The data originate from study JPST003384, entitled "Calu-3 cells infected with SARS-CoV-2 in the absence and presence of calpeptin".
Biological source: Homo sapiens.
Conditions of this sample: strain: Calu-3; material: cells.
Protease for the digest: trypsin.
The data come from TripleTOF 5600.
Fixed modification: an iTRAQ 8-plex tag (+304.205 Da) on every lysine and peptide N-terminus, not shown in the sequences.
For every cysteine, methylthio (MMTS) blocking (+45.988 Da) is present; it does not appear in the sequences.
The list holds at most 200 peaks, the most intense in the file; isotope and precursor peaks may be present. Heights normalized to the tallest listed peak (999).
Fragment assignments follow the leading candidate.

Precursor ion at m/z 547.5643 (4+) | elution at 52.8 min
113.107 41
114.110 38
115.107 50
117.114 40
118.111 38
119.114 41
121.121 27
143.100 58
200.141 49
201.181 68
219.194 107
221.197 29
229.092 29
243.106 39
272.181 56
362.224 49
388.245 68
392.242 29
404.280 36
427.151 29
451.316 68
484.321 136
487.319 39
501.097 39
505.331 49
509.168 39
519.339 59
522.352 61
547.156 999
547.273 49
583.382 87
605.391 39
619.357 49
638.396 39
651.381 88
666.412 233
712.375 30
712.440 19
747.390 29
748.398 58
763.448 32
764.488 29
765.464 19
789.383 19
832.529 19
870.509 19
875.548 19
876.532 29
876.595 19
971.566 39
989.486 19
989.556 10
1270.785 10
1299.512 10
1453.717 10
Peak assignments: y4 (484.321) | y5 +V (583.382) | y6 +E (712.440) | y7^2 +A (392.242) | y8 +S (870.509) | y9 +T (971.566) | b2 +TV (505.331) | b6 (989.556) | y7-18 (765.464) | b2-18 (487.319) | tag reporter (113.107) | tag reporter (114.110) | tag reporter (115.107) | tag reporter (117.114) | tag reporter (118.111) | tag reporter (119.114) | tag reporter (121.121)
Best hit: TVNELQNLTSAEVIVPR (98%)
Elemental formula: C88[13C]7H163N26[15N]O31; Calculated monoisotopic mass: 2186.2214 Da; Error: +3.1 ppm; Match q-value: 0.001; Protein match: Insulin-like growth factor 2 mRNA-binding protein 2 (IGF2BP2, Q9Y6M1); Taxon: Homo sapiens